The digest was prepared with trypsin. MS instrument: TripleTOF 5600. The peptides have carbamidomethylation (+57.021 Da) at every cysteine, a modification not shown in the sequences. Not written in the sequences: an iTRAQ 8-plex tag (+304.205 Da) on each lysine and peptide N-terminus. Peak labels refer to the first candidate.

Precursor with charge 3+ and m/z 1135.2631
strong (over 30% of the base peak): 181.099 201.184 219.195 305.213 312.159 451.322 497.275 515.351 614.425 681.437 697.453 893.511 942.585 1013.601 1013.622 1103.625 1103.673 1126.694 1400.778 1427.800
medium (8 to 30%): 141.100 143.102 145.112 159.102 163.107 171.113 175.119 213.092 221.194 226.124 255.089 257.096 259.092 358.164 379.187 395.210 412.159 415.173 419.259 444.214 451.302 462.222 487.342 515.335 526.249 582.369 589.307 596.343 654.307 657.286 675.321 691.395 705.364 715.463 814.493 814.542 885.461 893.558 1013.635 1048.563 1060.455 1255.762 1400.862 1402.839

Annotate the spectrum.
451.32 is y(1), 582.37 is y(2), 681.44 is y(3), 893.51 is y(5), 1103.63 is y(7), 515.35 is b(2), 614.43 is b(3), 715.46 is b(4), 814.54 is b(5), 942.59 is b(6), 1013.64 is b(7), 1126.69 is b(8), 1255.76 is b(9), 1427.80 is b(11), 697.45 is b(4)-H2O, 312.16 is internal PDV, 305.21 is whole tag

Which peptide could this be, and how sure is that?
PIVTVQALEGDMATDSAPTVPLPDVMK, probability 99%

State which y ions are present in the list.
y1, y2, y3, y5 and y7.